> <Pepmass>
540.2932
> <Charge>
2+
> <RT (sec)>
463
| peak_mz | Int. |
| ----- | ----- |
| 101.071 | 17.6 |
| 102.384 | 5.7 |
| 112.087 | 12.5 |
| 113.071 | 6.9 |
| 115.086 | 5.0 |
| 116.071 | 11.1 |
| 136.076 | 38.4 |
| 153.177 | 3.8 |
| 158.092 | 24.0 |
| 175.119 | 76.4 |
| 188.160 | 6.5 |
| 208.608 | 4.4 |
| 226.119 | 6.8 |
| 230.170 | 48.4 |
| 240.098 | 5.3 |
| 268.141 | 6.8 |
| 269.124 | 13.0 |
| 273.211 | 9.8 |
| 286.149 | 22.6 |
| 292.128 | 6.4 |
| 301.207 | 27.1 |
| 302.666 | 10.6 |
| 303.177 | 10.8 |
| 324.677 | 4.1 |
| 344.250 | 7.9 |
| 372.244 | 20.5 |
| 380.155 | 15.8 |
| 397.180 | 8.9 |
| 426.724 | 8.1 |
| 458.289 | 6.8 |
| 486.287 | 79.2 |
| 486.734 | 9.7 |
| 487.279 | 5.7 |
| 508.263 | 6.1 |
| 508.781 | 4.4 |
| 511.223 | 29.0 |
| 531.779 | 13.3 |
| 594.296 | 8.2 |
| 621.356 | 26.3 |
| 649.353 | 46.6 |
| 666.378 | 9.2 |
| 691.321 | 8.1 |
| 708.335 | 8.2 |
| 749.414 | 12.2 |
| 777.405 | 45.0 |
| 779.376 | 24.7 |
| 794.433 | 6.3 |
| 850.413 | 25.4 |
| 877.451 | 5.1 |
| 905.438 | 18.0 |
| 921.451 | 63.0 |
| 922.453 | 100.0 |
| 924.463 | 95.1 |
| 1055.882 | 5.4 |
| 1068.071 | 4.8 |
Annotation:
101.071 → imm. Q
112.087 → imm. R-NH3
136.076 → imm. Y
158.092 → y1-NH3
175.119 → y1
230.170 → cleaved tag
273.211 → a1
286.149 → y2-NH3
292.128 → internal-YQ
301.207 → b1
303.177 → y2
344.250 → a2
372.244 → b2
458.289 → a3
486.287 → b3
531.779 → parent-NH3²⁺
594.296 → y4
621.356 → a4
649.353 → b4
691.321 → y5-NH3
708.335 → y5
749.414 → a5
777.405 → b5
779.376 → y6
First choice: (tmt)-AANYQQR
Probability: 99%
Elemental formula: C43[13C]4H75N14[15N]O14; Precursor error: -0.4 ppm; Intensity explained: 54%; From protein: Syntaxin-7 (STX7, Q5ZMP2); Residues: 223-229; Organism: Gallus gallus; Order not shown by the fragments: none

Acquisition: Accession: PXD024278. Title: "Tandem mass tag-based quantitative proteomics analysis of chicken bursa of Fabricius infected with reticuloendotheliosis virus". Organism of origin: Gallus gallus. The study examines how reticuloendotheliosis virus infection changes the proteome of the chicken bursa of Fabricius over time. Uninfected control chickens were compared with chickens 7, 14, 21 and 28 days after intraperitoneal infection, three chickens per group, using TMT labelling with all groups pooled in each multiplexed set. Recorded for this sample: strain: specific-pathogen-free chicken; material: bursa of Fabricius; fraction: 5. Peptides were generated by digestion with trypsin. Measured on Q Exactive Plus (HCD).